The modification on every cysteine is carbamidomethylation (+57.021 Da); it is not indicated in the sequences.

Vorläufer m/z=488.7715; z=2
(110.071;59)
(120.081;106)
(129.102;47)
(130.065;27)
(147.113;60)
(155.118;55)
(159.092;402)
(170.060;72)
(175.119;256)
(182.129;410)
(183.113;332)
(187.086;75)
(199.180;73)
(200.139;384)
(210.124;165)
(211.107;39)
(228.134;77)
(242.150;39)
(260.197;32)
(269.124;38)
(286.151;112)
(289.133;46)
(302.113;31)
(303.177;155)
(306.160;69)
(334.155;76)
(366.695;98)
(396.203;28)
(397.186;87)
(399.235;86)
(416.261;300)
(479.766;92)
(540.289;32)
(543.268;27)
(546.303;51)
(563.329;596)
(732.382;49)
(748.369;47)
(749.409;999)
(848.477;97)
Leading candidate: QVWFLQR, probability 0.99
Molecular formula: C47H69N13O10
Calculated monoisotopic mass: 975.5290 Da
Error: -0.6 ppm
Matched intensity: 75%
Species: Homo sapiens
Neutral mass: 975.528 Da
Order not shown by the fragments: none
Fragment ions:
- 749.409: y5
- 563.329: y4
- 159.092: W immonium
- 200.139: a2
- 416.261: y3
- 175.119: y1
- 210.124: b2-H2O
- 303.177: y2
- 286.151: y2-NH3
- 120.081: F immonium
- 366.695: y5-NH3++
- 848.477: y6
- 479.766: prec-H2O++
- 397.186: b3-NH3
- 399.235: y3-NH3
- 228.134: b2
- 334.155: int. WF
- 306.160: int. WF-CO
- 546.303: y4-NH3
- 732.382: y5-NH3
- 211.107: b2-NH3
- 242.150: int. LQ
- 396.203: b3-H2O
- 543.268: b4-H2O

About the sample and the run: The sample originates from Homo sapiens. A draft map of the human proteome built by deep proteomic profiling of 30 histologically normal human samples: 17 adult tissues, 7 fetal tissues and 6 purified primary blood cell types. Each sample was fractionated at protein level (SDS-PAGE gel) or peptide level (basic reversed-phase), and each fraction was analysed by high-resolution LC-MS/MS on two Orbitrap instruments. Sample conditions: clinical group: histologically normal; time: adult; material: adrenal gland; extract: SDS-PAGE gel protein fractionation; method: gel fractionation, LTQ Orbitrap Elite; fraction: 06. Protease used: trypsin. The technique used to fragment the peptides was HCD.